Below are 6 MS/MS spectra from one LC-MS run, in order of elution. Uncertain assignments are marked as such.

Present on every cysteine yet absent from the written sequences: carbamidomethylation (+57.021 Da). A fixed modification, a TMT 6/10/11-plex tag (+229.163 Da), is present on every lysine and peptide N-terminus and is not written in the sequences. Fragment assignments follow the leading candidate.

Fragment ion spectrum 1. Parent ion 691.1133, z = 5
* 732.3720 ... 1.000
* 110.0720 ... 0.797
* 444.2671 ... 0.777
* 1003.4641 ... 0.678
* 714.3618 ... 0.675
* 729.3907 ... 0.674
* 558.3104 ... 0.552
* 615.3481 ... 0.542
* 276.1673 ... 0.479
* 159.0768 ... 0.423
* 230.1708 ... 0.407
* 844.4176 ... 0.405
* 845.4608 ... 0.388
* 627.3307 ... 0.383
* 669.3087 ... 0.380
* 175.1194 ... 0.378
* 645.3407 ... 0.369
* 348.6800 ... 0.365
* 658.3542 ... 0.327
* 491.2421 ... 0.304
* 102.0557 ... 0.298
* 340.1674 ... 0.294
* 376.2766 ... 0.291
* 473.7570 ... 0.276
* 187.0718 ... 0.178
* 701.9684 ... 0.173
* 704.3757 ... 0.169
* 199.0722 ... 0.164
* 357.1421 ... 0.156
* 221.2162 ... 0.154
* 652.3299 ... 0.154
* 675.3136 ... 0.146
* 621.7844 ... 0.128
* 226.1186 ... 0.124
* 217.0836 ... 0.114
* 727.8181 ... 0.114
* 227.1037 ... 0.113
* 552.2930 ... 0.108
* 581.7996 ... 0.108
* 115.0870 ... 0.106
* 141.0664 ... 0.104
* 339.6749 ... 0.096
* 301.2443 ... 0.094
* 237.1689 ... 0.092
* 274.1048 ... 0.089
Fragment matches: y1 +R (175.12); y2 +T (276.17); y5 +PLE (615.35); y6 +N (729.39); y7 +D (844.42); y8++ +H (491.24); y10++ +CT (621.78); y12++ +PD (727.82); y17+++ (701.97); b2 +VD (444.27); b3 +N (558.31); b4 +S (645.34); b5 +S (732.37); b6 +L (845.46); y17-H3PO4++ (1003.46); b4-H2O (627.33); b5-H2O (714.36); a1 (301.24); a5 (704.38); internal TG-H2O (141.07); internal TG (159.08); internal GE (187.07); internal ES-H2O (199.07); internal ES (217.08); internal PQ (226.12); internal EP (227.10); internal GES (274.10); immonium E (102.06); immonium H (110.07); cleaved tag (230.17)
Top candidate: VDNSSLTGESEPQTRS[Phospho]PDCTHDNPLETR (likely); alternatively VDNSSLTGESEPQT[Phospho]RSPDCTHDNPLETR (long shot)
The fragments leave the site open.

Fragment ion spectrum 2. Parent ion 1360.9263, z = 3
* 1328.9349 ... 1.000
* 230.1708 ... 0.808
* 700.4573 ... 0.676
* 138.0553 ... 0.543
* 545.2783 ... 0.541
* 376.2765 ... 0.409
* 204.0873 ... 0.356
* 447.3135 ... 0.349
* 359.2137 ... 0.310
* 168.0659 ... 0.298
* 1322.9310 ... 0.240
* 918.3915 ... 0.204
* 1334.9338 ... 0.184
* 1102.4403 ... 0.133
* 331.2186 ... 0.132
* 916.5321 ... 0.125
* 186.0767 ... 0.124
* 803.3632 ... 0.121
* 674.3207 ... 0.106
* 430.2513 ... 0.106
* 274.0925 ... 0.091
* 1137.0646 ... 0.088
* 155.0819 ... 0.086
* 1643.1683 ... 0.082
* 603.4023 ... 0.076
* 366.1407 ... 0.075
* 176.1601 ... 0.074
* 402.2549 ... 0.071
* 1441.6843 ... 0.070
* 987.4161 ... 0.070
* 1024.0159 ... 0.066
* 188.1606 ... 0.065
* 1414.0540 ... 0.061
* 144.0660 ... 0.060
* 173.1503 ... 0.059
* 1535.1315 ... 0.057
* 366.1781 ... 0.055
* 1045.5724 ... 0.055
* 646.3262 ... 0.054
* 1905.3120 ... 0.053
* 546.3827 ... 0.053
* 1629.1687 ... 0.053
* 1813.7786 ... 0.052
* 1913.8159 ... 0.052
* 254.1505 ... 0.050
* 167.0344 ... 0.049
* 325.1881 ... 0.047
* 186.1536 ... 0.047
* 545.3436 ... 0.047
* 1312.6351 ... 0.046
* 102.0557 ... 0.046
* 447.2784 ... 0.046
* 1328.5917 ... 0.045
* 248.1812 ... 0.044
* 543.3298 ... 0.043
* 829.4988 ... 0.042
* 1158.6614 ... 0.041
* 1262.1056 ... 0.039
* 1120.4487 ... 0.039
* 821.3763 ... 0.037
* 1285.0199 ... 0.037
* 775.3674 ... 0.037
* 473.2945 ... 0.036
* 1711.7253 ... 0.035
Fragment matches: y1 +K (376.28); y2 +A (447.31); y3 +V (546.38); y4 +G (603.40); y5 +P (700.46); y6 +E (829.50); y7 +S (916.53); y8 +E (1045.57); y9 +L (1158.66); b1 +E (359.21); b2 +A (430.25); b3 +D (545.28); b4 +E (674.32); b5 +E (803.36); b6 +D (918.39); b8 +SD (1120.45); b7-H2O (987.42); b8-H2O (1102.44); a1 (331.22); a2 (402.25); a4 (646.33); a5 (775.37); internal PGV (254.15); internal PGVA (325.19); immonium E (102.06); cleaved tag (230.17)
Top candidate: EADEEDSDEETSYPERS[Phospho]EQEEELESEPGVAK (long shot); alternatively EADEEDSDEETS[Phospho]YPERSEQEEELESEPGVAK (long shot); alternatively EADEEDSDEET[Phospho]SYPERSEQEEELESEPGVAK (long shot); alternatively EADEEDSDEETSY[Phospho]PERSEQEEELESEPGVAK (long shot)
The fragments leave the site open.

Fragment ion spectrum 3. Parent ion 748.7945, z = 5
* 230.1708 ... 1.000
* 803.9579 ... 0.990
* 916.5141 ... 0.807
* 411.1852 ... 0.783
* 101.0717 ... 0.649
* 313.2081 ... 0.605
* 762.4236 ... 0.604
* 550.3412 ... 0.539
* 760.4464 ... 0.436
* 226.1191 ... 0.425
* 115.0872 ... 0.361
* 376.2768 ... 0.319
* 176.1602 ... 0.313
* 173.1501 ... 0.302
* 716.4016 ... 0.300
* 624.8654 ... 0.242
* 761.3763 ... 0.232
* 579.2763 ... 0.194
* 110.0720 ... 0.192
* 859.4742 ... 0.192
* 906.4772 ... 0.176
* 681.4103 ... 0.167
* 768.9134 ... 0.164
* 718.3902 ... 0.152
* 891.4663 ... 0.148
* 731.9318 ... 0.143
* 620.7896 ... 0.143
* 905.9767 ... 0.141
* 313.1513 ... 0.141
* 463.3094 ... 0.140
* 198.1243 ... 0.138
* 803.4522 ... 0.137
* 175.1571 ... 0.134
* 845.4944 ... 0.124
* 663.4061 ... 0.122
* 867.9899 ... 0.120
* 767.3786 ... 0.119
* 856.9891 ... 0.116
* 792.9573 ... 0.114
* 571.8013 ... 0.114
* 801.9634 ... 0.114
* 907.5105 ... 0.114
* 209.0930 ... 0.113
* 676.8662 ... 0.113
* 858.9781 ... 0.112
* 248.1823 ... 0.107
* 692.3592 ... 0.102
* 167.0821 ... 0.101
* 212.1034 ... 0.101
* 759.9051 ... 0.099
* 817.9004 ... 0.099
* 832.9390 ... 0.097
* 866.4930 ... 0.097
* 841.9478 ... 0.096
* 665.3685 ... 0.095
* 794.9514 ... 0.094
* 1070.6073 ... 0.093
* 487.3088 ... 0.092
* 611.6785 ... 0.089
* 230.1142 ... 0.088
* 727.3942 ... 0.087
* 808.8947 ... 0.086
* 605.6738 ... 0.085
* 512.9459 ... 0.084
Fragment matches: y1 +K (376.28); y2 +S (463.31); y3 +S (550.34); y4 +D (665.37); y5 +P (762.42); y6 +E (891.47); y7++ +K (624.87); y8++ +L (681.41); y9++ +T (731.93); y10++ +G (760.45); y11++ +S (803.96); y12++ +Q (867.99); y13++ +P (916.51); b1 +T[Phospho] (411.19); b3 +PA (579.28); b4 +L (692.36); b8++ (620.79); y11-H2O++ (794.95); y12-H2O++ (858.98); y12-NH3++ (859.47); y13-H2O++ (907.51); b5-H3PO4 (761.38); b8-H3PO4++ (571.80); b10-H3PO4++ (676.87); b11-H3PO4++ (727.39); b11-H2O++ (767.38); b12-H2O++ (817.90); b13-H3PO4++ (841.95); b14-H3PO4++ (905.98); internal PQ-CO (198.12); internal TQ-H2O (212.10); internal PQ (226.12); internal TQ (230.11); internal PQS (313.15); internal KE (487.31); immonium Q (101.07); cleaved tag (230.17); b14-H3PO4++ M+1 (906.48)
Top candidate: T[Phospho]PALS[Phospho]PQRPLTTQQPQSGTLKEPDSSK (near certain)

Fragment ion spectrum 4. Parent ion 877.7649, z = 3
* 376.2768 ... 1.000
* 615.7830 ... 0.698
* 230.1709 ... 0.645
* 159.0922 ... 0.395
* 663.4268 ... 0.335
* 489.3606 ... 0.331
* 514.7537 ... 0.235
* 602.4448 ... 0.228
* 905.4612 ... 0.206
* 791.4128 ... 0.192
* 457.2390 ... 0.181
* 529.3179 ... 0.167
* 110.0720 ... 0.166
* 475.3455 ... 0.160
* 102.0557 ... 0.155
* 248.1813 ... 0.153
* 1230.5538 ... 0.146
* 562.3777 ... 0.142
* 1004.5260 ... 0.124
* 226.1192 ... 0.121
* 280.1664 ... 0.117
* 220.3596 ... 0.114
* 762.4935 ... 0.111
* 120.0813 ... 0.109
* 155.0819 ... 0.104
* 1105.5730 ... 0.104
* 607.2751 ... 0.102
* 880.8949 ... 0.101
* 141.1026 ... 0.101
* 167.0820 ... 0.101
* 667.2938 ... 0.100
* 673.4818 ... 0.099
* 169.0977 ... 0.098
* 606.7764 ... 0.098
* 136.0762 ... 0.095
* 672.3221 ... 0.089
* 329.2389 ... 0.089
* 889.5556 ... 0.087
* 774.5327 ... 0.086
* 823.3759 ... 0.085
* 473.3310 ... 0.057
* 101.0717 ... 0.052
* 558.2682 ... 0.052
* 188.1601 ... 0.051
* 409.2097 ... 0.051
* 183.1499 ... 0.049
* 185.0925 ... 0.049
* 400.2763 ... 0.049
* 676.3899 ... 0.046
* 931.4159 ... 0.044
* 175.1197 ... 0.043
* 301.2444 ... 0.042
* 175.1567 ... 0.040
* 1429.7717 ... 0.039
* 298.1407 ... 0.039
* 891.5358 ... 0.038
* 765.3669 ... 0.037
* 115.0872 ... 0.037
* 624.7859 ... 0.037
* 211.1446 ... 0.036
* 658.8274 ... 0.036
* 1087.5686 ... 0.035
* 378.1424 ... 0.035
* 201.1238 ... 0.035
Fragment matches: y1 +K (376.28); y2 +I (489.36); y3 +L (602.44); y4 +A (673.48); y5 +T (774.53); y6 +D (889.56); b7-H3PO4++ (457.24); b8-H3PO4++ (514.75); b9-H3PO4++ (558.27); b10-H3PO4 (1230.55); b10-H3PO4++ (615.78); b11-H3PO4++ (672.32); b12-H3PO4++ (765.37); immonium Q (101.07); immonium W (159.09); cleaved tag (230.17)
Top candidate: RGTGQS[Phospho]DDSDIWDDTALIK (very likely); alternatively RGT[Phospho]GQSDDSDIWDDTALIK (long shot)
The fragments leave the site open.

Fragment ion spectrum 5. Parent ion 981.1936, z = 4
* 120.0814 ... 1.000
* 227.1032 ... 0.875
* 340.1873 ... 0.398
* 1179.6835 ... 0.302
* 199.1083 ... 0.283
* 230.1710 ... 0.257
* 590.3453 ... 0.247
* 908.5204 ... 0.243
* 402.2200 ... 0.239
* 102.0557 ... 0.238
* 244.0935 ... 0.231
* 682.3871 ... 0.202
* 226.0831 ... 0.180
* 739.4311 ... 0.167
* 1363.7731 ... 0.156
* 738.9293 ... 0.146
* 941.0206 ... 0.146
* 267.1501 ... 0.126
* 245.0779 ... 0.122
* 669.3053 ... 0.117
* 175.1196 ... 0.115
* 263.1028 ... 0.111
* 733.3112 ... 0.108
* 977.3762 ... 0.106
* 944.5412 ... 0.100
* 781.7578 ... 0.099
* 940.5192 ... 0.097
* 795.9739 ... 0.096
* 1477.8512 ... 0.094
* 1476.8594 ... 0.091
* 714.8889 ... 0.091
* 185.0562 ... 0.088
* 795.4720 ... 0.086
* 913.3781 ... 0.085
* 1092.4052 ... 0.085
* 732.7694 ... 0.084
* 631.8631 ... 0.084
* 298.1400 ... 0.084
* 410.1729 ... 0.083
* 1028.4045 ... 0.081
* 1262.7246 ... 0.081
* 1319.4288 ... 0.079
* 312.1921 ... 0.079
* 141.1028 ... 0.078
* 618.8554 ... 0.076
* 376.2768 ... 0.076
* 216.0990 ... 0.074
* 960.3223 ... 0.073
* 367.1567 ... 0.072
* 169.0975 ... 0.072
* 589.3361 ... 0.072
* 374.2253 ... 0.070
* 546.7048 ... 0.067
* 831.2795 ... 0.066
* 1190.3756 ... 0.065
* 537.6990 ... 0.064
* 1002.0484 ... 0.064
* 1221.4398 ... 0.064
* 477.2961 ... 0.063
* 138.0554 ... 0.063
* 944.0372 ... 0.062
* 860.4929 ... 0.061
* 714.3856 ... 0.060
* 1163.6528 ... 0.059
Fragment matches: y1 +R (175.12); y6++ (477.30); y8 +PE (1179.68); y8++ (590.35); y10++ +TM[Oxidation] (714.39); y14++ (940.52); b2 +GD (402.22); b5 +M[Oxidation]S[Phospho]D (831.28); b6 +E (960.32); b8 +DD (1190.38); b9 +E (1319.43); y9-CH4SO (1262.72); y10-CH4SO (1363.77); y10-CH4SO++ (682.39); y11-CH4SO (1476.86); y14-CH4SO++ (908.52); b5-H3PO4 (733.31); b7-H3PO4 (977.38); b8-H3PO4 (1092.41); b9-H3PO4 (1221.44); a2 (374.23); internal APE (298.14); internal PEI (340.19); internal FFD (410.17); immonium E (102.06); immonium F (120.08); cleaved tag (230.17); y10++ M+1 (714.89); y14++ M+1 (941.02); y11-CH4SO M+1 (1477.85)
Top candidate: GDM[Oxidation]S[Phospho]DEDDENEFFDAPEIITM[Oxidation]PENLGHKR (very likely)

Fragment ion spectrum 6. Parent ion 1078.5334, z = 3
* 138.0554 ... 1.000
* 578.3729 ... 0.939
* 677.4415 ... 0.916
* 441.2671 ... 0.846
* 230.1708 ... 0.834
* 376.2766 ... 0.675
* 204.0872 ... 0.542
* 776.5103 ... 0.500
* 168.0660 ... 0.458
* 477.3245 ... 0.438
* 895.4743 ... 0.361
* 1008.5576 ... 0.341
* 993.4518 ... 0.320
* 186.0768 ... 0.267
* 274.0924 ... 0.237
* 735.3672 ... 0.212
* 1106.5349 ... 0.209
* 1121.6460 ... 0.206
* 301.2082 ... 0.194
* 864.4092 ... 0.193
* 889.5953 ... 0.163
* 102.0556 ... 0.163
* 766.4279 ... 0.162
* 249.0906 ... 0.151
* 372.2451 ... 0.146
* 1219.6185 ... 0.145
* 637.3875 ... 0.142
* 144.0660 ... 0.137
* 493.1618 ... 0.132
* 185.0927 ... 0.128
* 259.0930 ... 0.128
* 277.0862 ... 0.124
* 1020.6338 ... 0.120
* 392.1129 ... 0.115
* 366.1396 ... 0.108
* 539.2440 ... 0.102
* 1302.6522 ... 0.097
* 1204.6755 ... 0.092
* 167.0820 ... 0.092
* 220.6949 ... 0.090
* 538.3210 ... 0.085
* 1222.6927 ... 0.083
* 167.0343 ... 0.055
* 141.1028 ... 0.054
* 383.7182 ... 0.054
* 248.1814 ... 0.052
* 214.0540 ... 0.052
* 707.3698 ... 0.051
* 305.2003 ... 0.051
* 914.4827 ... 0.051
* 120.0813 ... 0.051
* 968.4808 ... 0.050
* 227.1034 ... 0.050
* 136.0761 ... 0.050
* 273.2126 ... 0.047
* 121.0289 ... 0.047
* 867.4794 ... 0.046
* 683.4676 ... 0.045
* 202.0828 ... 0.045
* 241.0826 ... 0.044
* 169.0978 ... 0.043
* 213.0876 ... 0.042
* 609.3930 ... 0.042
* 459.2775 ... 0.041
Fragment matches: y1 +K (376.28); y2 +T (477.32); y3 +T (578.37); y4 +V (677.44); y5 +V (776.51); y6 +L (889.60); y7 +M (1020.63); y9 +SD (1222.69); b1 +A (301.21); b2 +A (372.25); b3 +S[Phospho] (539.24); b5 +PV (735.37); b6 +E (864.41); b7 +E (993.45); b8 +L (1106.53); b9 +L (1219.62); y9-H2O (1204.68); b3-H3PO4 (441.27); b4-H3PO4 (538.32); b5-H3PO4 (637.39); b6-H3PO4 (766.43); b7-H3PO4 (895.47); b8-H3PO4 (1008.56); b9-H3PO4 (1121.65); b10-H2O (1302.65); a1 (273.21); a5 (707.37); internal NS (202.08); internal EE-H2O (241.08); internal TM[Oxidation] (249.09); internal EE (259.09); internal M[Oxidation]E (277.09); internal M[Oxidation]ED (392.11); internal TM[Oxidation]ED (493.16); immonium E (102.06); cleaved tag (230.17)
Top candidate: AAS[Phospho]PVEELLTM[Oxidation]EDEGNSDMLVVTTK (very likely)

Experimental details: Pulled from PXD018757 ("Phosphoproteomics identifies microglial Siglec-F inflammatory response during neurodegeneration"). organism=Mus musculus. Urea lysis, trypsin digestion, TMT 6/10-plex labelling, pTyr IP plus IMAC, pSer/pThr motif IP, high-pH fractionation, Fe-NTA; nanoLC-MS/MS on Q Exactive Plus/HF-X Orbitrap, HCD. The sample: method: TMT labelled, phosphopeptide enrichment, LC-MS/MS. The digestion used trypsin. Dissociation method: HCD.